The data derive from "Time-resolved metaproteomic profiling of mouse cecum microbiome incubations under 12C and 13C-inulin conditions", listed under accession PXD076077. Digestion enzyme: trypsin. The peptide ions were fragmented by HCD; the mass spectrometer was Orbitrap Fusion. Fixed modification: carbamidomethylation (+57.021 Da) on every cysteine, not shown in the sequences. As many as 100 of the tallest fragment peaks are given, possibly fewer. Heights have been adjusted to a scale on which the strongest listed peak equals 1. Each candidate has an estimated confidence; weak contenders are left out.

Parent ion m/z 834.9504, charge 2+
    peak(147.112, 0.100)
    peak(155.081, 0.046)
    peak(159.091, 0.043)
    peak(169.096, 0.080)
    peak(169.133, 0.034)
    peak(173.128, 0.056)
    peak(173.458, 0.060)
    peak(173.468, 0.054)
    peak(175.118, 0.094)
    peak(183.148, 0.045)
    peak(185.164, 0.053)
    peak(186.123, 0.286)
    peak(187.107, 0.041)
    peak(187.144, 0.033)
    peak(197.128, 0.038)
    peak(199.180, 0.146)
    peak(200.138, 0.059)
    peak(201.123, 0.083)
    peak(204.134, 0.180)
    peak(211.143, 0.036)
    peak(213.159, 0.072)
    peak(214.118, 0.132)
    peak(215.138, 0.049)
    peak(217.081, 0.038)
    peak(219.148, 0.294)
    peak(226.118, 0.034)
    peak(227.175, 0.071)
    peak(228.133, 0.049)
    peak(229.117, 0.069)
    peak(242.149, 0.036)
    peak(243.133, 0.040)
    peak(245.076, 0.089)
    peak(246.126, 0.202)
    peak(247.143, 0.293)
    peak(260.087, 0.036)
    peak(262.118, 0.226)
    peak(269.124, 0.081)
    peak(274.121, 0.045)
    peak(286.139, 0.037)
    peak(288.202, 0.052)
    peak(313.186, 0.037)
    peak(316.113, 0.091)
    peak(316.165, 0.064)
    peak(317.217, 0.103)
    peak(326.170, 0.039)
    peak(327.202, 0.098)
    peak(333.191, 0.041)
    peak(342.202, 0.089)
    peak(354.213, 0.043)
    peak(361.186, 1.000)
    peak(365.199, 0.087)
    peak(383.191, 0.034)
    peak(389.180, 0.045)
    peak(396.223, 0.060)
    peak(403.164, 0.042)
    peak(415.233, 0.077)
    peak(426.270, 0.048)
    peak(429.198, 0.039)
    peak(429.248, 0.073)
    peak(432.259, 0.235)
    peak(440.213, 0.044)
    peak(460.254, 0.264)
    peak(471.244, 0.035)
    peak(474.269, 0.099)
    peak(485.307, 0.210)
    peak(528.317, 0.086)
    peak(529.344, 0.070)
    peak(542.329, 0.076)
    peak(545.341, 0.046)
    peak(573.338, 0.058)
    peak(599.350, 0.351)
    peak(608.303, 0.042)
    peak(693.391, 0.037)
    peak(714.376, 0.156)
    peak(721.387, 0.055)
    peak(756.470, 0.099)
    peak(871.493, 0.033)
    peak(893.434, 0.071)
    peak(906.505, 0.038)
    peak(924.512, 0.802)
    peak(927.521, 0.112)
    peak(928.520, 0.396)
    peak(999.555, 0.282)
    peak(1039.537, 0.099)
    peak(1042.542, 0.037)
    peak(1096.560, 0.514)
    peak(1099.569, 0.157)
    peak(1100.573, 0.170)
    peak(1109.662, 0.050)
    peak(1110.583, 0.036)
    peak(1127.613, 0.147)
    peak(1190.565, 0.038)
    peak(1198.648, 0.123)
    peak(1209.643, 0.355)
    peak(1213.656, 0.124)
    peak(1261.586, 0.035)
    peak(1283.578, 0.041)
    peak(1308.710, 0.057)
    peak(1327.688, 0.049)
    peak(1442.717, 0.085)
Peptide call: LLDEAQAGDNIGALLR
Assignment confidence: probable
Calculated monoisotopic mass: 1667.8842 Da
Cleavages seen: 11 of 15
Order not shown by the fragments: N10-I11, G12-L14
Labelled peaks:
* 175.118 = y1
* 199.180 = a2
* 227.175 = b2
* 288.202 = y2
* 342.202 = b3
* 471.244 = b4
* 529.344 = y5
* 756.470 = y7
* 871.493 = y8
* 928.520 = y9
* 999.555 = y10
* 1110.583 = y11-NH3
* 1127.613 = y11
* 1198.648 = y12
* 1327.688 = y13
* 1442.717 = y14
Likely co-fragmented peptide: VFNVLGDPIDGGPALGK (2+), giving y1 147.112, y2 204.134, b2 247.143, y3 317.217, b3 361.186, b4 460.254, y5 485.307, y6 542.329, b5 573.338, y7 599.350, y8 714.376, y10 924.512, y11 1039.537, y12 1096.560, y13 1209.643, y14 1308.710